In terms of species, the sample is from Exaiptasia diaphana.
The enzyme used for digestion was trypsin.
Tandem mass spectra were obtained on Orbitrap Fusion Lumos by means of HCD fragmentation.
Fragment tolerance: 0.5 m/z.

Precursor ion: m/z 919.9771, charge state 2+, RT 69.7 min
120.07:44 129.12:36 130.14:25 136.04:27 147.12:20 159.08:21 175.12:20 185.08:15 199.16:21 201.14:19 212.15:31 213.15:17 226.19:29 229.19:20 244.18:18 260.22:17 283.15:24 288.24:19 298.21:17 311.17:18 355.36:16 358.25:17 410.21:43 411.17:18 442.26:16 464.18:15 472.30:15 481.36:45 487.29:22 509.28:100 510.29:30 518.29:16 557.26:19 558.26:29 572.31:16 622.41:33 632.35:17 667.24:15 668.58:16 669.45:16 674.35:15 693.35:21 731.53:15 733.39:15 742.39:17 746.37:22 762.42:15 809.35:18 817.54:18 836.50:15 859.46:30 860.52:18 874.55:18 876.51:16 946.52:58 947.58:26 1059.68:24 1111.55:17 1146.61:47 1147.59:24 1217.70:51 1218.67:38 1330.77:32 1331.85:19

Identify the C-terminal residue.
Lysine [K].

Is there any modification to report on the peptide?
Yes, the peptide bears cyclisation to pyroglutamate on the N-terminus.

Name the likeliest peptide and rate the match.
(pyro)-QSPNVLASLSLNNEELK (99%)

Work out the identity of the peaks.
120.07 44 n/a
129.12 36 y1-H2O
130.14 25 n/a
136.04 27 n/a
147.12 20 y1
159.08 21 n/a
175.12 20 n/a
185.08 15 n/a
199.16 21 b2
201.14 19 n/a
212.15 31 n/a
213.15 17 n/a
226.19 29 n/a
229.19 20 n/a
244.18 18 n/a
260.22 17 y2
283.15 24 n/a
288.24 19 n/a
298.21 17 n/a
311.17 18 n/a
355.36 16 n/a
358.25 17 n/a
410.21 43 b4
411.17 18 n/a
442.26 16 n/a
464.18 15 n/a
472.30 15 n/a
481.36 45 a5
487.29 22 n/a
509.28 100 b5
510.29 30 b5 isotope
518.29 16 y4
557.26 19 n/a
558.26 29 n/a
572.31 16 n/a
622.41 33 b6
632.35 17 y5
667.24 15 n/a
668.58 16 n/a
669.45 16 n/a
674.35 15 n/a
693.35 21 b7
731.53 15 n/a
733.39 15 n/a
742.39 17 n/a
746.37 22 y6
762.42 15 b8-H2O
809.35 18 n/a
817.54 18 n/a
836.50 15 n/a
859.46 30 y7
860.52 18 y7 isotope
874.55 18 n/a
876.51 16 b9-NH3
946.52 58 y8
947.58 26 y8 isotope
1059.68 24 y9
1111.55 17 n/a
1146.61 47 y10
1147.59 24 y10 isotope
1217.70 51 y11
1218.67 38 y11 isotope
1330.77 32 y12
1331.85 19 y12 isotope

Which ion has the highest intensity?
That's b5 at m/z 509.28, in other words the first 5 residues (QSPNV), charge 1+.

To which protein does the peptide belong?
peptide-methionine (S)-S-oxide reductase (A0A913Y6G4), residues 54 to 70.